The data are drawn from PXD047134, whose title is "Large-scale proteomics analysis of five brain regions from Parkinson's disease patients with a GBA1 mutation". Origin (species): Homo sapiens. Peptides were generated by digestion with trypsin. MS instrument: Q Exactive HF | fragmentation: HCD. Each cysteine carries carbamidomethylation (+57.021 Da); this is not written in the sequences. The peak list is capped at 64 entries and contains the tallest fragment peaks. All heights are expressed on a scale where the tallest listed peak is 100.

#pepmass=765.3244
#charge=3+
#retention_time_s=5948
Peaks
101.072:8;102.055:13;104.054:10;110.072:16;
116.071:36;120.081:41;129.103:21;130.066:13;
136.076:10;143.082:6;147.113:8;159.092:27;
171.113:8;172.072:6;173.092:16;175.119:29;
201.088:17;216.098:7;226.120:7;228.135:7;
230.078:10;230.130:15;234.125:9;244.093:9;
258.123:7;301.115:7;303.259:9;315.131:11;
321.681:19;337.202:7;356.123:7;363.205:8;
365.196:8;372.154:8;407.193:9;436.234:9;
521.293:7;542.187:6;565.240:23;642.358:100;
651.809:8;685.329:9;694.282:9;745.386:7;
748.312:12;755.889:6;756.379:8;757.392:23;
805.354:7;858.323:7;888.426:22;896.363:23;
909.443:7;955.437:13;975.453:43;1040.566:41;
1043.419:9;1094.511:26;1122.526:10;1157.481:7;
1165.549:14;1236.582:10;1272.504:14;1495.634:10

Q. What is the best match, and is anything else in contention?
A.
  AENDENGQAENFSMDPQLER (near certain)

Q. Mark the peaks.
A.
* 175.119 = y1
* 642.358 = y5
* 321.681 = y5++
* 757.392 = y6
* 888.426 = y7
* 975.453 = y8
* 1122.526 = y9
* 201.088 = b2
* 315.131 = b3
* 858.323 = b8
* 173.092 = a2
* 301.115 = int. ENG
* 101.072 = imm(Q)
* 102.055 = imm(E)
* 104.054 = imm(M)
* 120.081 = imm(F)